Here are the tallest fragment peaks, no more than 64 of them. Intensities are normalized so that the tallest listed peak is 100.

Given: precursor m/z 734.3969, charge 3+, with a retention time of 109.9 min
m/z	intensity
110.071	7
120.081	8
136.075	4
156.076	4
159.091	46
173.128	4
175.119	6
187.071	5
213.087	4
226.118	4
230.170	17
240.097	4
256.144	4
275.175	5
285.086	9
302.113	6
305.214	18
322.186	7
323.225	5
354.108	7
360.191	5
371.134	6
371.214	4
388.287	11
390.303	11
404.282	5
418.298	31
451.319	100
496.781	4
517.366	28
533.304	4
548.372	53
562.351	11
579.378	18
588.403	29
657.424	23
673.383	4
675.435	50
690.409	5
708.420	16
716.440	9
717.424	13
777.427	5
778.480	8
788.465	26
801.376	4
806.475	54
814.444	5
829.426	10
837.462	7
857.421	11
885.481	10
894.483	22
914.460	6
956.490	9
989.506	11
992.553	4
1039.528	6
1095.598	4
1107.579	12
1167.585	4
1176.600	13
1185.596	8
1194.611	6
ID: [+304.2071]-IVASMWDSLGEEQK[+304.2071] 99%
Monoisotopic mass: 2200.1695 Da | Share of listed intensity explained: 64% | Backbone bonds with an ion: 13 of 13 | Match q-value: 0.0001 | Precursor neutral mass: 2200.169 Da | Residues the ladder does not order: none
Fragment ions:
ion	m/z
y1	451.319
b5	806.475
b4	675.435
Imm-W	159.091
b1	418.298
b3	588.403
b2	517.366
b5-H2O	788.465
b4-H2O	657.424
y5	894.483
y2	579.378
cleaved tag	305.214
y3	708.420
b8-H2O	1176.600
b7	1107.579
y2-NH3	562.351
a1	390.303
a5	778.480
y4	837.462
internal-WD	302.113
b8	1194.611
y3-H2O	690.409
internal-GE	187.071
b6	992.553

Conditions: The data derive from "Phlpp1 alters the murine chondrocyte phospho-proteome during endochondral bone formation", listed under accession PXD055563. Taxon: Mus musculus. The sample: material: chondrocytes; extract: total protein (unenriched); fraction: 10. Enzymatic digestion was performed using trypsin. Tandem mass spectra were obtained on Orbitrap Fusion Lumos.